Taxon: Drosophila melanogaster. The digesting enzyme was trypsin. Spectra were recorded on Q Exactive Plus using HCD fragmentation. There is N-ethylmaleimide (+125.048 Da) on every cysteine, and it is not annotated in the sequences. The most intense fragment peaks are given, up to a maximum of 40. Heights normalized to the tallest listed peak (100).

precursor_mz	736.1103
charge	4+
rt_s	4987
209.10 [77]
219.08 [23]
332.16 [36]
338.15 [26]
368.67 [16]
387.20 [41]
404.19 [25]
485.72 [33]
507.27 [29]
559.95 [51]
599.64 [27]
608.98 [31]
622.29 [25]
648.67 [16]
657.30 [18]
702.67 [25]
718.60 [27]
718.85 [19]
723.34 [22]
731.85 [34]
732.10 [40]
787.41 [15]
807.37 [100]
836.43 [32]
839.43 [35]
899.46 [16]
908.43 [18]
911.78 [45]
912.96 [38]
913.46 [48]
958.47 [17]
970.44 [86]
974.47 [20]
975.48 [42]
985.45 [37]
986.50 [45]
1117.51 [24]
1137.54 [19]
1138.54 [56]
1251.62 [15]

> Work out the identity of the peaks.
y4 507.27, y5 622.29, y6^2 368.67, y7 807.37, y7^2 404.19, y8 970.44, y8^2 485.72, y9 1117.51, y17^2 985.45, y17^3 657.30, y18^3 702.67, y24^3 911.78, b2 209.10, b3 338.15, b7 723.34, b8 836.43, b16^2 839.43, b16^3 559.95, b17^2 912.96, b17^3 608.98, b18^2 986.50, precursor-NH3^4 731.85, precursor-NH3^4 isotope 732.10, b17^2 isotope 913.46

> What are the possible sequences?
AHENTLGIK(+8)PEHGGLDFFYANDNHAR(+10) (near certain)

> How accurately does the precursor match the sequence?
Calc. m/z 736.1078, error +3.4 ppm.